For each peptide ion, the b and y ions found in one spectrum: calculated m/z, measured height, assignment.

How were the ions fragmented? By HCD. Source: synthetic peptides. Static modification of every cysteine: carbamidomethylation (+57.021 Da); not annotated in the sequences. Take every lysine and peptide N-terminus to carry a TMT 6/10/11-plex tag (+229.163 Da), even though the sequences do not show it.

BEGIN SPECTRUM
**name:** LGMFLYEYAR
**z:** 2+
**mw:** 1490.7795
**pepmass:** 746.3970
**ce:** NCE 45
{175.119, 939} y1+
{246.156, 230} y2+
{343.254, 569} b1+
{400.276, 619} b2+
{409.219, 470} y3+
{531.316, 769} b3+
{538.262, 70} y4+
{678.385, 999} b4+
{701.325, 70} y5+
{791.469, 649} b5+
{814.409, 60} y6+
{954.532, 140} b6+
{1083.575, 70} b7+
{1149.540, 90} y9+
END SPECTRUM

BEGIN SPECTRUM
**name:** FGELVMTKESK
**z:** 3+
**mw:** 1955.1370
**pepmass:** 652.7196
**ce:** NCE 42
{376.276, 569} y1+
{377.239, 500} b1+
{434.260, 210} b2+
{463.308, 579} y2+
{475.308, 100} y4++
{525.832, 130} y5++
{563.303, 999} b3+
{591.352, 310} y6++
{592.350, 460} y3+
{640.886, 150} y7++
{676.387, 699} b4+
{682.904, 60} b8++
{697.428, 90} y8++
{761.949, 40} y9++
{775.455, 500} b5+
{790.460, 220} y10++
{790.942, 190} b10++
{906.496, 170} b6+
{949.608, 90} y4+
{1007.543, 90} b7+
{1050.656, 110} y5+
{1181.696, 140} y6+
{1280.765, 40} y7+
END SPECTRUM

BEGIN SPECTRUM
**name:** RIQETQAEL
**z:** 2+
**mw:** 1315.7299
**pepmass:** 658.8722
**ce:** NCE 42
{132.102, 160} y1+
{261.145, 20} y2+
{378.732, 260} b4++
{386.271, 130} b1+
{429.256, 260} b5++
{493.285, 999} b6++
{499.355, 70} b2+
{528.804, 250} b7++
{593.325, 170} b8++
{627.414, 50} b3+
{756.457, 150} b4+
{857.504, 160} b5+
{985.563, 140} b6+
{1056.600, 50} b7+
{1185.642, 20} b8+
END SPECTRUM

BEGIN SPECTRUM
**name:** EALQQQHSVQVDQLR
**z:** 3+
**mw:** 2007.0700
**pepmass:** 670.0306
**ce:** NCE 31
{175.119, 136} y1+
{359.213, 45} b1+
{416.262, 363} y3+
{430.250, 136} b2+
{531.289, 136} y4+
{532.788, 500} b7++
{541.291, 363} y9++
{543.334, 363} b3+
{576.304, 545} b8++
{625.838, 182} b9++
{630.357, 182} y5+
{671.393, 454} b4+
{689.867, 318} b10++
{739.402, 136} b11++
{758.416, 409} y6+
{796.915, 318} b12++
{799.451, 363} b5+
{857.484, 500} y7+
{860.944, 136} b13++
{917.486, 91} b14++
{927.510, 636} b6+
{944.516, 999} y8+
{1081.575, 454} y9+
{1209.633, 91} y10+
END SPECTRUM

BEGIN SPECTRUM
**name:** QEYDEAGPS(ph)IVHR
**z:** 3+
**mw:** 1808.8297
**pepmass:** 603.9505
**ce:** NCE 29
{175.119, 490} y1+
{206.127, 20} y3++
{262.669, 60} y4++
{312.178, 470} y2+
{346.168, 10} y5++
{358.229, 210} b1+
{394.694, 480} y6++
{411.246, 559} y3+
{423.205, 659} y7++
{458.724, 210} y8++
{487.271, 759} b2+
{524.330, 300} y4+
{650.335, 470} b3+
{765.362, 999} b4+
{788.381, 50} y6+
{845.403, 140} y7+
{894.404, 989} b5+
{916.440, 50} y8+
{965.441, 470} b6+
{1022.463, 460} b7+
END SPECTRUM

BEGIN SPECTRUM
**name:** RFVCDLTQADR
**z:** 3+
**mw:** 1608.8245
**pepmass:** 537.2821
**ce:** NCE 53
{175.119, 999} y1+
{193.639, 400} b1++
{267.173, 90} b2++
{290.146, 70} y2+
{316.708, 50} b3++
{361.183, 110} y3+
{386.271, 100} b1+
{396.723, 90} b4++
{454.237, 649} b5++
{489.242, 60} y4+
{510.779, 20} b6++
{533.340, 20} b2+
{590.289, 90} y5+
{632.408, 20} b3+
{703.373, 40} y6+
{907.466, 60} b5+
END SPECTRUM

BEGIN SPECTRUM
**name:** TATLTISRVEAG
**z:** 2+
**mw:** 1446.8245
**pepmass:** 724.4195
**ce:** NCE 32
{147.076, 30} y2+
{276.119, 30} y3+
{331.218, 380} b1+
{375.187, 20} y4+
{402.255, 280} b2+
{503.303, 280} b3+
{531.289, 50} y5+
{537.329, 509} b8++
{586.864, 110} b9++
{616.387, 310} b4+
{618.321, 130} y6+
{651.385, 999} b10++
{686.904, 380} b11++
{717.434, 599} b5+
{731.405, 140} y7+
{830.518, 260} b6+
{832.452, 280} y8+
{917.551, 110} b7+
{945.536, 200} y9+
{1046.584, 330} y10+
{1117.621, 470} y11+
END SPECTRUM

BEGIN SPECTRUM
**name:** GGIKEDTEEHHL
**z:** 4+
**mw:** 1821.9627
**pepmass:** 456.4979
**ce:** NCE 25
{132.102, 40} y1+
{203.614, 20} y3++
{268.135, 60} y4++
{269.161, 150} y2+
{332.656, 30} y5++
{344.213, 180} b2+
{383.180, 220} y6++
{406.220, 110} y3+
{407.781, 999} b4++
{440.693, 70} y7++
{472.302, 440} b5++
{518.944, 30} b10+++
{529.816, 949} b6++
{535.262, 220} y4+
{564.630, 140} b11+++
{580.340, 360} b7++
{644.861, 220} b8++
{664.305, 190} y5+
{683.844, 40} y9++
{709.382, 30} b9++
{765.353, 120} y6+
{777.912, 90} b10++
{880.380, 70} y7+
END SPECTRUM

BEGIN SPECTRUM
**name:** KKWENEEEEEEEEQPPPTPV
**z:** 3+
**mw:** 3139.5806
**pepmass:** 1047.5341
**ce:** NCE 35
{215.139, 999} y2+
{316.187, 50} y3+
{413.239, 80} y4+
{472.847, 50} b2++
{510.292, 999} y5+
{565.886, 40} b3++
{587.428, 80} b1+
{607.345, 949} y6+
{630.408, 110} b4++
{687.429, 90} b5++
{751.950, 180} b6++
{816.472, 240} b7++
{880.993, 270} b8++
{944.686, 40} b2+
{945.514, 320} b9++
{1010.036, 390} b10++
{1074.557, 460} b11++
{1139.078, 460} b12++
{1203.599, 589} b13++
{1267.629, 529} b14++
{1316.155, 20} b15++
END SPECTRUM